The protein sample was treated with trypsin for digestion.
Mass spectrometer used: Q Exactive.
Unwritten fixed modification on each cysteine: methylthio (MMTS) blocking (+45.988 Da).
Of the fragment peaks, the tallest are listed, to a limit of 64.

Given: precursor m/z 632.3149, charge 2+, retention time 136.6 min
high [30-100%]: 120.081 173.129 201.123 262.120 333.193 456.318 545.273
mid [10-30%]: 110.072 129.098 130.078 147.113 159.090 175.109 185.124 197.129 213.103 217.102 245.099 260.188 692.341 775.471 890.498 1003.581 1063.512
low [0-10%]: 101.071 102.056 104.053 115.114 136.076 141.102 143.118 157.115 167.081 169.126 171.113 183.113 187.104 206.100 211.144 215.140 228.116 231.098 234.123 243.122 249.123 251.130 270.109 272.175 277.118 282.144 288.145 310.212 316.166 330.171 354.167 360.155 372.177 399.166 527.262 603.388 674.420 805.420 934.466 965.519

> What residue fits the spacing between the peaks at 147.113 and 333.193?
The gap amounts to 186.080; the matching residue is tryptophan (W) at residue mass 186.079.

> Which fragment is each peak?
  102.056 Imm-E
  120.081 Imm-F
  147.113 y1
  159.090 Imm-W
  173.129 a2
  183.113 b2-18
  201.123 b2
  316.166 y2-17
  333.193 y2
  354.167 LEE-18 internal
  360.155 FPD internal
  372.177 LEE internal
  399.166 PDW internal
  527.262 y4-18
  545.273 y4
  692.341 y5
  805.420 y6
  934.466 y7
  1063.512 y8

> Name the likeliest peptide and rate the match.
#1 SLEELFPDWK (very strong, 99%)

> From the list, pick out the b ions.
b2.